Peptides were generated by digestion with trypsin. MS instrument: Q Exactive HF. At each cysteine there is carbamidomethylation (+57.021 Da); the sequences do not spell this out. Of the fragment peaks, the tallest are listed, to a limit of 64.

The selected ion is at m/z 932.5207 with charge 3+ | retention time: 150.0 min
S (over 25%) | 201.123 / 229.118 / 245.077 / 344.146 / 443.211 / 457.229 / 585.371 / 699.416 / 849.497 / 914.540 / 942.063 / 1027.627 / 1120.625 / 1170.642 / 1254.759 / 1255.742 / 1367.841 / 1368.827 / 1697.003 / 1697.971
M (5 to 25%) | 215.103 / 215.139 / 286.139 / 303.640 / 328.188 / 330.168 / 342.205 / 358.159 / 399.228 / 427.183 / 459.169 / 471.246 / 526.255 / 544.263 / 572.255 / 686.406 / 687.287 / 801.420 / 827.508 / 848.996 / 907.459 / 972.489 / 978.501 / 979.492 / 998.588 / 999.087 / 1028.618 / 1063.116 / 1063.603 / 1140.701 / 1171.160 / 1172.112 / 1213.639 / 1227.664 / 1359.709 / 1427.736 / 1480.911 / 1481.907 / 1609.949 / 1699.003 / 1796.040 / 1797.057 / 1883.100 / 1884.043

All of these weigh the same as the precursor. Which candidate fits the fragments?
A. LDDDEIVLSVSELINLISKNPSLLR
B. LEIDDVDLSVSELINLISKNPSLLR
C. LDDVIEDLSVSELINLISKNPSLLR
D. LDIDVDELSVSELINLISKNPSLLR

D = LDIDVDELSVSELINLISKNPSLLR. b and y ions matched to peaks: 19 for A, 17 for B, 20 for C and 22 for D.

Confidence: confident
What each peak is: a(2)+ at 201.123, int DV at 215.103, b(2)+ at 229.118, int DE at 245.077, int IDV at 328.188, int ELS at 330.168, b(3)+ at 342.205, int DID at 344.146, int DEL at 358.159, int DIDV at 443.211, b(4)+ at 457.229, int DVDE at 459.169, y(5)+ at 585.371, y(6)+ at 699.416, y(7)+ at 827.508, y(15)++ at 848.996, y(15)++ 13C at 849.497, y(8)+ at 914.540, y(17)++ at 942.063, y(18)++ at 998.588, y(18)++ 13C at 999.087, y(9)+ at 1027.627, y(19)++ at 1063.116, y(20)++ at 1120.625, y(10)+ at 1140.701, y(22)++ at 1227.664, y(11)+ at 1254.759, y(12)+ at 1367.841, y(13)+ at 1480.911, y(13)+ 13C at 1481.907, y(14)+ at 1609.949, y(15)+ at 1697.003, y(16)+ at 1796.040, y(16)+ 13C at 1797.057, y(17)+ at 1883.100